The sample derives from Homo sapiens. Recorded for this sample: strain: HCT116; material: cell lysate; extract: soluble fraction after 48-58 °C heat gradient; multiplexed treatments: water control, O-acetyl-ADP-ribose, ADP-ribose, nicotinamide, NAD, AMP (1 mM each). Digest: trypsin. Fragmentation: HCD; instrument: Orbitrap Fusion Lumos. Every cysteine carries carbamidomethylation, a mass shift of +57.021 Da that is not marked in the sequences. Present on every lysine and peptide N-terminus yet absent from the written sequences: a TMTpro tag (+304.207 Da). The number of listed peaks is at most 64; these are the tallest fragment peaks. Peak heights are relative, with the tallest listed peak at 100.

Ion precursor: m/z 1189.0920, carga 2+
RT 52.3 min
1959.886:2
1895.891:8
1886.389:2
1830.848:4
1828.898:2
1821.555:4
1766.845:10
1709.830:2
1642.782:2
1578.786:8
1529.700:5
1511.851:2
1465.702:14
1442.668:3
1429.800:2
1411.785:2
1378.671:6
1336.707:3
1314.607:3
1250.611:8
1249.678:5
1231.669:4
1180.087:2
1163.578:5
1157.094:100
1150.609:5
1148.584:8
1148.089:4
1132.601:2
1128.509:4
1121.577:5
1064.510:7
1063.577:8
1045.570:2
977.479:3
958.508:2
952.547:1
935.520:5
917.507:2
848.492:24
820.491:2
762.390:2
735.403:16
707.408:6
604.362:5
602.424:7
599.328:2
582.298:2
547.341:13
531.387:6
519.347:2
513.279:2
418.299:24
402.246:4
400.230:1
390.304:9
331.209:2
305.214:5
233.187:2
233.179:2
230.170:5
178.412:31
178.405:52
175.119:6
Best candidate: LEGMLSQSVSSQYNM[+15.9949]AGVR, probability 0.99
Modifications: oxidation on M15
Chemical formula: C93[13C]7H166N26[15N]2O34S2
Monoisotopic mass: 2376.1738 Da
Bond coverage: 14 of 18
Source protein: Methylosome subunit pICln (CLNS1A, P54105)
Taxon: Homo sapiens
Observed mass: 2376.169 Da
Fragment matches: 1157.09 precursor-CH4SO++ | 418.30 b1+ | 848.49 b5+ | 735.40 b4+ | 1465.70 y14-CH4SO+ | 547.34 b2+ | 1766.85 y17-CH4SO+ | 390.30 a1+ | 1895.89 y18-CH4SO+ | 1250.61 y12-CH4SO+ | 1578.79 y15-CH4SO+ | 1063.58 b7+ | 1064.51 y10-CH4SO+ | 175.12 y1+ | 1378.67 y13-CH4SO+ | 707.41 a4+ | 1249.68 b9+ | 935.52 b6+ | 305.21 whole tag | 604.36 b3+ | 1529.70 y14+ | 1150.61 b8+ | 1163.58 y11-CH4SO+ | 1231.67 b9-H2O+ | 1128.51 y10+ | 1830.85 y17+ | 402.25 y4+ | 1314.61 y12+ | 1336.71 b10+ | 977.48 y9-CH4SO+ | 1442.67 y13+ | 331.21 y3+ | 519.35 a2+ | 1132.60 b8-H2O+ | 1709.83 y16-CH4SO+ | 1180.09 precursor-H2O++ | 917.51 b6-H2O+ | 820.49 a5+ | 762.39 y7-CH4SO+ | 1642.78 y15+ | 1959.89 y18+ | 599.33 y6-CH4SO+ | 1828.90 b14+ | 1045.57 b7-H2O+